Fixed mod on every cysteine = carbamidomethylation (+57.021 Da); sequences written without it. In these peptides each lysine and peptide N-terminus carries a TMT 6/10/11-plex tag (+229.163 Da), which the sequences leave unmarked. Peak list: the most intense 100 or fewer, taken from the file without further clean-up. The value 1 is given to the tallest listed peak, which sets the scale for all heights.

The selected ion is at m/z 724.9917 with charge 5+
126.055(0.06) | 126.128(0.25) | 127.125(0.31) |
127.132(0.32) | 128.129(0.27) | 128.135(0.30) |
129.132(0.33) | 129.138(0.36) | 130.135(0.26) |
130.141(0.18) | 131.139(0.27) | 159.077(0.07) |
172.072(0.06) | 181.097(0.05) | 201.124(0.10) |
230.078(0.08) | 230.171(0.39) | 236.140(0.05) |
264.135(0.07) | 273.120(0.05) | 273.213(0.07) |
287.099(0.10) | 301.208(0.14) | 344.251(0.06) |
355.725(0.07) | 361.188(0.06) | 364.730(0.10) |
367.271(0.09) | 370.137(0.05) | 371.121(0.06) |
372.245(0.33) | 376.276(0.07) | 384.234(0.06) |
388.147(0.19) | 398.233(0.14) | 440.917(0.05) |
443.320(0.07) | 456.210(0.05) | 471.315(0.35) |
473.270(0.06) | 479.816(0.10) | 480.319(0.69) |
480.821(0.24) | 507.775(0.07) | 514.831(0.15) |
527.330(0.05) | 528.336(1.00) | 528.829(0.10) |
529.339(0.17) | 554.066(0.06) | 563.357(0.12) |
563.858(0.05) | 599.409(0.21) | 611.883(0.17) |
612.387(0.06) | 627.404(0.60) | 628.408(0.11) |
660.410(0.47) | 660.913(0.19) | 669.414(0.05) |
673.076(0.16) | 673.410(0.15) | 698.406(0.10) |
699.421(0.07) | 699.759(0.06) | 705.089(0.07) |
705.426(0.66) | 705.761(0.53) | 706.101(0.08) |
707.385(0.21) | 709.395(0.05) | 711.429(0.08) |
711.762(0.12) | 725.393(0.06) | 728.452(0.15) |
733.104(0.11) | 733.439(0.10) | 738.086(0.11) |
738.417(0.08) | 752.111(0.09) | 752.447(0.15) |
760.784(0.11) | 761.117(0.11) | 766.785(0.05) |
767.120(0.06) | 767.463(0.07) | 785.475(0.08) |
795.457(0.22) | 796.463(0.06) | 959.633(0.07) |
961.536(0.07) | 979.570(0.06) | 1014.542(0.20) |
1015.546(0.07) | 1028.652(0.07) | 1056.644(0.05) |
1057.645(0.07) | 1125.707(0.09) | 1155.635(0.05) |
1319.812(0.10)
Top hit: AAVGVTGNDITT(ph)PPNKEPPPS(ph)PEKK
Match confidence: more likely than not
Other contenders: AAVGVTGNDIT(ph)TPPNKEPPPS(ph)PEKK - less likely
The fragments leave the site open.
Protein match: Microtubule-associated protein 4 (Map4, P27546)
Species: Mus musculus
Precursor neutral mass: 3619.922 Da
Ion assignments, assuming the first: b4+ (528.336), y4++ (480.319), b5+ (627.404), y8-H3PO4++ (660.410), intact tag (230.171), reporter (129.138), b3+ (471.315), reporter (129.132), b2+ (372.245), reporter (127.132), reporter (127.125), reporter (128.135), reporter (131.139), reporter (128.129), reporter (130.135), reporter (126.128), y4++ isotope (480.821), int. PPNKE (795.457), a5+ (599.409), b9+ (1014.542), y8-H3PO4++ isotope (660.913), int. TGND (388.147), reporter (130.141), y7-H3PO4++ (611.883), b4+ isotope (529.339), b6+ (728.452), y5-H3PO4++ (514.831), b1+ (301.208), y6-H3PO4++ (563.357), y13+++ (738.086), b5+ isotope (628.408), int. GND (287.099), int. PNKE (698.406), y8-H3PO4+ (1319.812), int. VT (201.124), y6-H3PO4+ (1125.707), y2++ (367.271), y13+++ isotope (738.417), int. ND (230.078), b7+ (785.475), a3+ (443.320), a1+ (273.213), y4+ (959.633), y1+ (376.276), y5-H3PO4+ (1028.652), int. TG (159.077), b9+ isotope (1015.546), y13-H3PO4++ (1057.645), int. GN (172.072), a2+ (344.251), int. PPNKE isotope (796.463), y8+++ (473.270), y7-H3PO4++ isotope (612.387), y6-H3PO4++ isotope (563.858), y8++ (709.395), y7+++ (440.917), int. TGN (273.120)

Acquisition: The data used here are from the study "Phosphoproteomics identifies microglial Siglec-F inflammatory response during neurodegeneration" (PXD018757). organism=Mus musculus. Conditions of this sample: method: TMT labelled, phosphopeptide enrichment, LC-MS/MS. Digest: trypsin. Precursor fragmentation: HCD.